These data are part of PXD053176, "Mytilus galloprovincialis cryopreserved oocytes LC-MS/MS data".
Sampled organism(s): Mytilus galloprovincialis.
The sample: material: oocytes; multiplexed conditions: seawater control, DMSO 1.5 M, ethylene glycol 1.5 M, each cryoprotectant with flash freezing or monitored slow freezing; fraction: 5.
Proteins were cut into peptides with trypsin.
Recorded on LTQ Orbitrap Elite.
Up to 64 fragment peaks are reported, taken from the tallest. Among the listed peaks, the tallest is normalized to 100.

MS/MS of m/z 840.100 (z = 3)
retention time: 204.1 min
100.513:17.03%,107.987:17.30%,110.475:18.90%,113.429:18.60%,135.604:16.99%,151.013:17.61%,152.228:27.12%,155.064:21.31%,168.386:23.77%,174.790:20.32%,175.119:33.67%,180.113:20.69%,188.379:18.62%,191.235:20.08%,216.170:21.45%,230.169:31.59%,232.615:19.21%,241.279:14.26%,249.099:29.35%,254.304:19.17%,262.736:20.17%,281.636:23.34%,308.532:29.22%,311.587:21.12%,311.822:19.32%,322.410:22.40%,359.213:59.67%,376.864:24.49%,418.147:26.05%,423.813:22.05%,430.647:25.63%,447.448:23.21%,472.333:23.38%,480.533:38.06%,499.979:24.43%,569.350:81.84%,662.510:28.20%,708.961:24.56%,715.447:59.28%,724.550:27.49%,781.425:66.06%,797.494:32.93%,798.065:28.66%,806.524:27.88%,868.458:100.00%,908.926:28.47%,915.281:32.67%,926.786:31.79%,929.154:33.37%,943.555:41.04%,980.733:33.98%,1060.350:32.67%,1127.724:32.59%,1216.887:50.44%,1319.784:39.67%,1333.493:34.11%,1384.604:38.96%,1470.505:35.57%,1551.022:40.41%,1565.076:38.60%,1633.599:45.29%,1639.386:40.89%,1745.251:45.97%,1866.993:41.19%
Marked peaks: y1 +R (175.119); y7 (715.447); y9 +LD (943.555); b1 +[+229.1629]-E (359.213); b3 +PL (569.350); b5 +PD (781.425); b6 +S (868.458); whole tag (230.169)
Interpretation: [+229.1629]-EPLPDSPFTC[+57.0215]MALDVTGALVR
ID confidence: very likely, 90%
Modifications: a TMT 6/10/11-plex tag on the N-terminus and carbamidomethylation on C10
Chemical formula: C108[13C]4H181N26[15N]O34S2
Theoretical neutral mass: 2517.2810 Da
Backbone bonds with an ion: 7 of 20
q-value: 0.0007
Precursor neutral mass: 2517.278 Da
Order taken from the database: P2-L3, P4-D5, P7-A12, L13-D14, V15-V20